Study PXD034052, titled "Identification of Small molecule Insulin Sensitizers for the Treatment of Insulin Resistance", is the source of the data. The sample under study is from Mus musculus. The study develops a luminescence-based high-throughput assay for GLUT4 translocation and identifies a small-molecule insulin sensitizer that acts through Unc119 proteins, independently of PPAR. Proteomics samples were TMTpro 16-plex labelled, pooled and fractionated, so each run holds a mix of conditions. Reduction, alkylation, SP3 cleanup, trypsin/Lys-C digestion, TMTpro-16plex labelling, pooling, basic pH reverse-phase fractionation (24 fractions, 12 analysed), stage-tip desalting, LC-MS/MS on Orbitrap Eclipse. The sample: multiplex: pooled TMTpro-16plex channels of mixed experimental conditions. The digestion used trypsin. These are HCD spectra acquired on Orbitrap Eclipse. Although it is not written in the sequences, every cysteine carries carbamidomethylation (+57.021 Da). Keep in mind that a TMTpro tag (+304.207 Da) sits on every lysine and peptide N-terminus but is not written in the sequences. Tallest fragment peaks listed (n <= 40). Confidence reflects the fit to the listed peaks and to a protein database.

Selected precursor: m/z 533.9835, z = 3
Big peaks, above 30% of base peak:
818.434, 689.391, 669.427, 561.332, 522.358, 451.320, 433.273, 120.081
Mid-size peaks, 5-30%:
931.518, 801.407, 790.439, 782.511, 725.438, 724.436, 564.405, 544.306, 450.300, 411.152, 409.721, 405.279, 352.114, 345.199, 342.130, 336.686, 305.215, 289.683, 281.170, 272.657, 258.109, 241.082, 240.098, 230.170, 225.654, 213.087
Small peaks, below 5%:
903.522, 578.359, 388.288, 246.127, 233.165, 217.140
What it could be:
1. QQQELFAK | 99%
Molecular formula: C60[13C]14H120N14[15N]4O20
Share of listed intensity explained: 74%
Bonds covered: 7 of 7
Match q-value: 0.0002
Protein match: Protein Dr1 (Dr1, Q91WV0)
Residues: 121-128
Species: Mus musculus
Observed mass: 1598.929 Da
Stretches of unproven order: none
Ion assignments: y1 at 451.320 | y2 at 522.358 | y3 at 669.427 | y4 at 782.511 | b1 at 433.273 | b2 at 561.332 | b3 at 689.391 | b4 at 818.434 | b5 at 931.518 | b2-NH3 at 544.306 | b4-NH3 at 801.407 | a1 at 405.279 | a4 at 790.439 | a5 at 903.522 | int(QE-H2O) at 240.098 | int(QE) at 258.109 | F immonium at 120.081 | whole tag at 305.215